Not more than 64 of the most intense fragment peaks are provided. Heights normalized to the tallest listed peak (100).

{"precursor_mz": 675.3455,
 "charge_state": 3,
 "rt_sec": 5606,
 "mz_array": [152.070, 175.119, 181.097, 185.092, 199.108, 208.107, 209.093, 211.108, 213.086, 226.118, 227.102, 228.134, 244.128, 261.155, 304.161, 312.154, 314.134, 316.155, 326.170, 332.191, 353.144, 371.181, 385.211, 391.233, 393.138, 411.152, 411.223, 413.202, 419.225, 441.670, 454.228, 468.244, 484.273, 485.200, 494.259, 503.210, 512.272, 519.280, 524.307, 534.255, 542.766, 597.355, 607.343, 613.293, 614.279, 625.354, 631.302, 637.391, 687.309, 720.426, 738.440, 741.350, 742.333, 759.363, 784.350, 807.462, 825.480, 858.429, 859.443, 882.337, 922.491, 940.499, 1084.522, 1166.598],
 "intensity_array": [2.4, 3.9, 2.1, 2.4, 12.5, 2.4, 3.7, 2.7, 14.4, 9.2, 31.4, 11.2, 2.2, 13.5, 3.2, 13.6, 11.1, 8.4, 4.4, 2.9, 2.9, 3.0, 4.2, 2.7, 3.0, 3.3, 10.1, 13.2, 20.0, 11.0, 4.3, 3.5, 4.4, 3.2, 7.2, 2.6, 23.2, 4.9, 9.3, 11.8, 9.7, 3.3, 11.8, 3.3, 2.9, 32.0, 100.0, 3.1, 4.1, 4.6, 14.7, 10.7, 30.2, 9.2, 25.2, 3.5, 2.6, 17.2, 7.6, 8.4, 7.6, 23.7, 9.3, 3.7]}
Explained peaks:
261.16  y2+
332.19  y3+
419.23  y4+
534.26  y5+
631.30  y6+
316.16  y6++
759.36  y7+
858.43  y8+
1084.52  y10+
542.77  y10++
199.11  b2+
314.13  b3+
413.20  b4+
512.27  b5+
625.35  b6+
738.44  b7+
825.48  b8+
940.50  b9+
1166.60  b11+
244.13  y2-NH3+
613.29  y6-H2O+
614.28  y6-NH3+
741.35  y7-H2O+
742.33  y7-NH3+
371.18  y7-H2O++
181.10  b2-H2O+
494.26  b5-H2O+
607.34  b6-H2O+
720.43  b7-H2O+
807.46  b8-H2O+
922.49  b9-H2O+
385.21  a4+
484.27  a5+
185.09  internal PD-CO
209.09  internal PE-H2O
213.09  internal PD
226.12  internal QP
227.10  internal PE
228.13  internal VQ
312.15  internal PDV
326.17  internal PEV
411.22  internal PDVV
454.23  internal PEVQ
485.20  internal PDSAN
524.31  internal PDVVL
637.39  internal PDVVLL
Potential peptides:
1) TPDVVLLSDPEVQPDSANK (99%)
PTMs: none
Precursor error: +1.8 ppm
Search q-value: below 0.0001
Species: Chlamydomonas reinhardtii
Neutral mass: 2023.015 Da

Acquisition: The specimen is from Chlamydomonas reinhardtii. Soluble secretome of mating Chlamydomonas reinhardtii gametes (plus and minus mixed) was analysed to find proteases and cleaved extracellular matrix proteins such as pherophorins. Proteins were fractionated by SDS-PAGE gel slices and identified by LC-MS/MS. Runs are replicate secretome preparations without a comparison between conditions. The sample: material: soluble secretome of mating gametes; extract: SDS-PAGE gel slice, tryptic digest. Digested with trypsin. What were the spectra measured on? Orbitrap Fusion.